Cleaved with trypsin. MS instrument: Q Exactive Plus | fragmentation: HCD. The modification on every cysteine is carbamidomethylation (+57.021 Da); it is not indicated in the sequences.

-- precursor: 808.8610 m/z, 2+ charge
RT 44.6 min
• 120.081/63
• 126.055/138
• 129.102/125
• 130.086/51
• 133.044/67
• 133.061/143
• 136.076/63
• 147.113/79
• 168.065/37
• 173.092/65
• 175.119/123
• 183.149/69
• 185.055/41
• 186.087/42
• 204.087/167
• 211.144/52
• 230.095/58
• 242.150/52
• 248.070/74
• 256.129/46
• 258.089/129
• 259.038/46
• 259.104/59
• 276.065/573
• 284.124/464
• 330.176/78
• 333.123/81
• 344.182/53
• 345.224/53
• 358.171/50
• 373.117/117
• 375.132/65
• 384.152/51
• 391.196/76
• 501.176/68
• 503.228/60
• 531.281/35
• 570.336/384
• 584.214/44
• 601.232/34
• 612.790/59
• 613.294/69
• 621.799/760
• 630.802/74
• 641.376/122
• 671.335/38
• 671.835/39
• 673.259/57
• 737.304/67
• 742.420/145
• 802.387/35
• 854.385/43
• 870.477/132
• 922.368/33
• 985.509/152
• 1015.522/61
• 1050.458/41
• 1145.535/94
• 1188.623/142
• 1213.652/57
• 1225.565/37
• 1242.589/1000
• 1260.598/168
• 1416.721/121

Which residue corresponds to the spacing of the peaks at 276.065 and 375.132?
The observed gap, 99.067, agrees with the residue mass of valine (V), 99.068.

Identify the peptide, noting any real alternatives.
DCVPCDQTAPQGLR
Posterior probability: 99%

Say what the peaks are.
y1 = 175.12, y3 = 345.22, y5 = 570.34, y6 = 641.38, y7 = 742.42, y8 = 870.48, y9 = 985.51, y10 = 1145.54, y11 = 1242.59, y11++ = 621.80, y12++ = 671.34, b2 = 276.07, b3 = 375.13, y11-NH3 = 1225.57, y11-H2O++ = 612.79, a2 = 248.07, TA internal = 173.09, QG internal = 186.09, PC-CO internal = 230.10, PC internal = 258.09, PCD internal = 373.12, PCDQ internal = 501.18, PCDQTA internal = 673.26, imm. C(cam) = 133.04, y11-H2O++ 13C = 613.29, y12++ 13C = 671.84

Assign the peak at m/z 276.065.
What appears at m/z 276.065 is b2, namely the first 2 residues (DC), charge 1+.

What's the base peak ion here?
Peak m/z 1242.589 -> y11: the last 11 residues (PCDQTAPQGLR), charge 1+.